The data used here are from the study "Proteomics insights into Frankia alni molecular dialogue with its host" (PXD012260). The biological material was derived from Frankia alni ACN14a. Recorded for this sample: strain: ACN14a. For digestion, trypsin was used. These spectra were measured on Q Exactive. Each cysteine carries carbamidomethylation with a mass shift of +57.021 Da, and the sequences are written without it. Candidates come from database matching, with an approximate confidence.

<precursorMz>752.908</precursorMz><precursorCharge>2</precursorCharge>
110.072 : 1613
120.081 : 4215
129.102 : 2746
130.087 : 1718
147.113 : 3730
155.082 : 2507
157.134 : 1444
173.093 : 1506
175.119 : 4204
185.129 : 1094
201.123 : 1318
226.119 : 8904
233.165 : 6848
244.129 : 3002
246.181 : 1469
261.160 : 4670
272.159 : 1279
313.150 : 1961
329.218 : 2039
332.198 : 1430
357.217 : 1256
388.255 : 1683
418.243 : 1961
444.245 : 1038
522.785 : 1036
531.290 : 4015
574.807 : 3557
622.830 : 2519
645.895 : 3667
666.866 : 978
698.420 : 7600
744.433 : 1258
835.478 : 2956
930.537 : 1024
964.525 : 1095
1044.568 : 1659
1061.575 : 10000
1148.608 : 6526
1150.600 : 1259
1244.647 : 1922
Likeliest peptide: ATAISPEHPVLVDR (confidence 99%)
PTMs: none
Molecular formula: C66H109N19O21
Cleavages seen: 8 of 13
Protein match: Carbamoyl phosphate synthase large chain (carB, Q0RF81)
Observed mass: 1503.801 Da
Order not fixed by the main ion series: A1-T2, P9-D13
Ions assigned: y9 1061.575, b3-H2O 226.119, y6 698.420, y10 1148.608, y1 175.119, y9++ 531.290, y10++ 574.807, b3 244.129, y7 835.478, y11-NH3++ 622.830, b2-H2O 155.082, a4 329.218, y7++ 418.243, imm(H) 110.072, b2 173.093, internal-AI-CO 157.134, internal-IS 201.123, internal-AIS 272.159, b4 357.217, y8 964.525, internal-AI 185.129, b5 444.245, y12++ 666.866
Another precursor seems to contribute: FLAENGEKIDAAVK (2+), giving y1 147.113, y2 246.181, b2 261.160, b3 332.198, y4 388.255, y10 1044.568, y12 1244.647